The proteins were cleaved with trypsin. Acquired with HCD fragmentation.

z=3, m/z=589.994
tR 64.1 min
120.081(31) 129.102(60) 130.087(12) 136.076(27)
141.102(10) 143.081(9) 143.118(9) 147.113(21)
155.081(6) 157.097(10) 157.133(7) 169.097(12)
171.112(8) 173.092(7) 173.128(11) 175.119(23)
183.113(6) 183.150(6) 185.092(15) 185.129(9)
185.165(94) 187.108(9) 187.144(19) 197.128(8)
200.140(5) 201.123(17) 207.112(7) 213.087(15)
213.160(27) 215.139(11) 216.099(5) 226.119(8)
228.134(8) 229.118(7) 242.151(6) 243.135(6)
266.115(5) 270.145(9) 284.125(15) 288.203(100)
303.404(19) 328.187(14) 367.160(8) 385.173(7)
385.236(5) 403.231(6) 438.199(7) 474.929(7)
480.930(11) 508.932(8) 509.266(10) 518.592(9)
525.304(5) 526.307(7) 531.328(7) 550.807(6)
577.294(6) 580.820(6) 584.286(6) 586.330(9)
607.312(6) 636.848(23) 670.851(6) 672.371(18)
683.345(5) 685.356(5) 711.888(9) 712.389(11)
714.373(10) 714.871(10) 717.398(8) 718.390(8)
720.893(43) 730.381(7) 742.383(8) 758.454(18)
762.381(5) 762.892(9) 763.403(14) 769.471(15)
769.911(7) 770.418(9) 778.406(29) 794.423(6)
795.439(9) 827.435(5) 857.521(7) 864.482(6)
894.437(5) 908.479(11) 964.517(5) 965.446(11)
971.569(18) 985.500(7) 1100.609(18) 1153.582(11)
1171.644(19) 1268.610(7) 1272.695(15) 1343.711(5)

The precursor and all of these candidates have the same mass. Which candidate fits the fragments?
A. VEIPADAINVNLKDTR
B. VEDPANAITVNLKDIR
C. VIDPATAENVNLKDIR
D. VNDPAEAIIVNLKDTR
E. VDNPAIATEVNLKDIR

VIDPATAENVNLKDIR (C). b and y ions with a match: 3 for A, 8 for B, 18 for C, 1 for D and 6 for E.

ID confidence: 99%
Annotated peaks: 175.12 -> y1; 288.20 -> y2; 403.23 -> y3; 531.33 -> y4; 758.45 -> y6; 857.52 -> y7; 971.57 -> y8; 1100.61 -> y9; 550.81 -> y9++; 1171.64 -> y10; 586.33 -> y10++; 1272.70 -> y11; 636.85 -> y11++; 672.37 -> y12++; 720.89 -> y13++; 480.93 -> y13+++; 778.41 -> y14++; 213.16 -> b2; 328.19 -> b3; 711.89 -> y13-H2O++; 712.39 -> y13-NH3++; 185.17 -> a2; 141.10 -> internal PA-CO; 155.08 -> internal AT-H2O; 169.10 -> internal PA; 173.09 -> internal AT; 185.09 -> internal DP-CO; 200.14 -> internal NL-CO; 201.12 -> internal ID-CO; 213.09 -> internal DP; 228.13 -> internal NL; 229.12 -> internal ID; 270.15 -> internal PAT; 284.13 -> internal DPA; 385.17 -> internal DPAT